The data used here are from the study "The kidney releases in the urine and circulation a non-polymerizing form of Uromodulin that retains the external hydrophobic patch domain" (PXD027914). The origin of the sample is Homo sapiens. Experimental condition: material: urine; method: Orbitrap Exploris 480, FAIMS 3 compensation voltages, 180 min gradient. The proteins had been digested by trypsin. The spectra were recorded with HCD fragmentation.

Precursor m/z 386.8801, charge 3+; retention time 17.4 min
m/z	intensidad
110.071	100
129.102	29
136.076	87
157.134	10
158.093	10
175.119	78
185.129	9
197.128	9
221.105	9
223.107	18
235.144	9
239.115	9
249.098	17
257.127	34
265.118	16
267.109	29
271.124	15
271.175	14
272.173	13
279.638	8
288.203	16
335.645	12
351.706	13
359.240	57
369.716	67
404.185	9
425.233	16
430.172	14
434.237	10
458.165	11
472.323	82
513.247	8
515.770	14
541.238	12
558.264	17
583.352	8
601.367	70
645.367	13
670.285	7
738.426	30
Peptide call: KYEHELALR
Estimated probability: 99%
Other contenders: none close
Mods: none | Chemical formula: C52H83N15O15 | Species: Homo sapiens | Observed mass: 1157.618 Da | Specificity: one end was not made by the enzyme
What each peak is: 110.07 is Imm-H, 136.08 is Imm-Y, 157.13 is internal LA-28, 158.09 is y1-17, 175.12 is y1, 185.13 is internal LA, 239.12 is internal EH-28, 249.10 is internal EH-18, 267.11 is internal EH, 271.12 is b4-17(2+), 271.18 is y2-17, 279.64 is b4(2+), 288.20 is y2, 335.65 is b5-17(2+), 359.24 is y3, 369.72 is y6(2+), 404.19 is b3-17, 425.23 is y7-18(2+), 430.17 is internal YEH, 434.24 is y7(2+), 472.32 is y4, 515.77 is y8(2+), 541.24 is b4-17, 558.26 is b4, 583.35 is y5-18, 601.37 is y5, 670.29 is b5-17, 738.43 is y6